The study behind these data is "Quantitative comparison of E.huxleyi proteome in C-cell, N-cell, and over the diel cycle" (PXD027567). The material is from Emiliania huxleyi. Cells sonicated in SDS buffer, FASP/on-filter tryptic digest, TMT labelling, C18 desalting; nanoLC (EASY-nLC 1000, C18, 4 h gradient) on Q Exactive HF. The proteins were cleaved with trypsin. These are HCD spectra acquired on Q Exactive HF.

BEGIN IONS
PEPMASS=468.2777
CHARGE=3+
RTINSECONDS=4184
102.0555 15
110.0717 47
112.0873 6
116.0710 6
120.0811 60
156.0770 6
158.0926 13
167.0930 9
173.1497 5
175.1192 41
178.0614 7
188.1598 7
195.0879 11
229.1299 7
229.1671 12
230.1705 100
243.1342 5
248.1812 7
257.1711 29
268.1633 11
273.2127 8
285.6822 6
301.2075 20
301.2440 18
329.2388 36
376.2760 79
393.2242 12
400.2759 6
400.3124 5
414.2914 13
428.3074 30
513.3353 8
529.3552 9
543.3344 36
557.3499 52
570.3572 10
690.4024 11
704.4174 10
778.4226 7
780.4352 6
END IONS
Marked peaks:
102.0555: imm(E)
110.0717: imm(H)
120.0811: imm(F)
167.0930: GH-CO internal
195.0879: GH internal
230.1705: whole tag
257.1711: y2 2+
285.6822: y3 2+
301.2440: a1
329.2388: b1
376.2760: y1
400.3124: a2
428.3074: b2
513.3353: y2
529.3552: a3
557.3499: b3
570.3572: y3
704.4174: b4
Sequence: [TMT6plex]-VVEFEGHK[TMT6plex]
ID confidence: 0.99
Mods: a TMT 6/10/11-plex tag on the N-terminus and a TMT 6/10/11-plex tag on K8 | Monoisotopic mass: 1401.8022 Da | Share of listed intensity explained: 68% | Cleavages seen: 7 of 7 | Observed mass: 1401.811 Da